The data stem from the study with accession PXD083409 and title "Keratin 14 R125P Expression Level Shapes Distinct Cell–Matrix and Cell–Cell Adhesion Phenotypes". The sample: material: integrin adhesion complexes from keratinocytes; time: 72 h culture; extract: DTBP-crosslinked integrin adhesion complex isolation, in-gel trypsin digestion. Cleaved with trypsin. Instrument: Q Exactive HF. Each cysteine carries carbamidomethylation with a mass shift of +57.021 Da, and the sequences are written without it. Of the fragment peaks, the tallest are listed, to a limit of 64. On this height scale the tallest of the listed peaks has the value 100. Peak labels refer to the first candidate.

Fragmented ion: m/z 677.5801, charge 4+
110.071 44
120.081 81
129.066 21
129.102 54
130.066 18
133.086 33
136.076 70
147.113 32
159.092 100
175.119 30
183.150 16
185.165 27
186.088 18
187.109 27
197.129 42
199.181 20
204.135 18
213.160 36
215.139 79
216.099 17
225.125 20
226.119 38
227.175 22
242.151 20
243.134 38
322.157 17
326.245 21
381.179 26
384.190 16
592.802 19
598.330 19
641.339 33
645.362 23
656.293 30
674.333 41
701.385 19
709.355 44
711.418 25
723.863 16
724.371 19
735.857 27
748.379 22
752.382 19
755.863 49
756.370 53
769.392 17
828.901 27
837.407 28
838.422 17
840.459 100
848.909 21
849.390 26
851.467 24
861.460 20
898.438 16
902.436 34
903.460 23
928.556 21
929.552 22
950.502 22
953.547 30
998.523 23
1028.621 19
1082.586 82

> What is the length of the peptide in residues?
A total of 23 residues.

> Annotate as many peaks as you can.
147.113 y1, 204.135 y2, 748.379 y6, 861.460 y7, 998.523 y8, 592.802 y10++, 674.333 y11++, 755.863 y12++, 848.909 y13++, 243.134 b2, 898.438 b9, 129.102 y1-H2O, 187.109 y2-NH3, 723.863 y12-CH4SO++, 225.125 b2-H2O, 215.139 a2, 384.190 int. PQGT, 110.071 imm H, 120.081 imm F, 136.076 imm Y, 159.092 imm W, 724.371 y12-CH4SO++ M+1, 756.370 y12++ M+1

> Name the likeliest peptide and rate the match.
1. ELPQGTSGQLWYYGEHLFM(ox)LHGK 0.99

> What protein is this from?
Nucleolar protein 11 (NOL11, Q9H8H0), residues 302 to 324.

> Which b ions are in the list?
b2 and b9.

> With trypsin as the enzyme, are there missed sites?
Missed cleavages: none.